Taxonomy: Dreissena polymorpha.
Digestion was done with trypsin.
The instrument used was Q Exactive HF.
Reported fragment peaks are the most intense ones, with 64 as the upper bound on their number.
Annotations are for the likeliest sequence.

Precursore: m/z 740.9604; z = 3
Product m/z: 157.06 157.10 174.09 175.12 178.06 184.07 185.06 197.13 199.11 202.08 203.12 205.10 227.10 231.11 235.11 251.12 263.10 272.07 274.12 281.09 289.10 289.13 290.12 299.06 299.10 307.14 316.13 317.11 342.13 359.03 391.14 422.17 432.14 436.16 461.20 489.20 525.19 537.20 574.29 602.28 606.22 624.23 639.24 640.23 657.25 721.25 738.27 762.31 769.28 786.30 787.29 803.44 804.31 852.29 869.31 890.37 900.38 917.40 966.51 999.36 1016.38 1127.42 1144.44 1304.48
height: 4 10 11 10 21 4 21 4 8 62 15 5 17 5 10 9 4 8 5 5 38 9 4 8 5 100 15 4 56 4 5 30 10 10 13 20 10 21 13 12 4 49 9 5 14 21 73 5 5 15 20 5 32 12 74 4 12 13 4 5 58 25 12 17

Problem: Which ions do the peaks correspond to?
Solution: 307.14 -> y2 +C(+57.02)K, 422.17 -> y3 +D, 537.20 -> y4 +D, 624.23 -> y5 +S, 738.27 -> y6 +N, 869.31 -> y7 +M, 1016.38 -> y8 +F, 1144.44 -> y9 +Q, 1304.48 -> y10 +C(+57.02), 202.08 -> b2 +NS, 316.13 -> b3 +N, 657.25 -> b6 +PED, 804.31 -> b7 +F, 917.40 -> b8 +L, 289.13 -> y2-H2O, 290.12 -> y2-NH3, 606.22 -> y5-H2O, 721.25 -> y6-NH3, 852.29 -> y7-NH3, 999.36 -> y8-NH3, 1127.42 -> y9-NH3, 184.07 -> b2-H2O, 185.06 -> b2-NH3, 299.10 -> b3-NH3, 525.19 -> b5-NH3, 639.24 -> b6-H2O, 640.23 -> b6-NH3, 786.30 -> b7-H2O, 787.29 -> b7-NH3, 900.38 -> b8-NH3, 174.09 -> a2, 199.11 -> int. PE-CO, 227.10 -> int. PE, 235.11 -> int. DF-CO, 263.10 -> int. DF, 274.12 -> int. LC(+57.02), 289.10 -> int. C(+57.02)Q, 317.11 -> int. NSD, 342.13 -> int. PED, 432.14 -> int. NSDD, 436.16 -> int. C(+57.02)QF, 489.20 -> int. PEDF, 602.28 -> int. PEDFL, 762.31 -> int. PEDFLC(+57.02)

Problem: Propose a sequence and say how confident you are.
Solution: NSNPEDFLC(+57.02)QFMNSDDC(+57.02)K
Confidence: firm, 99%

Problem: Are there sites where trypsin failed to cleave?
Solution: It has none.

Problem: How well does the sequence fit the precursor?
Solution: Taking 740.9592 as the calculated m/z, the error equals +1.6 ppm.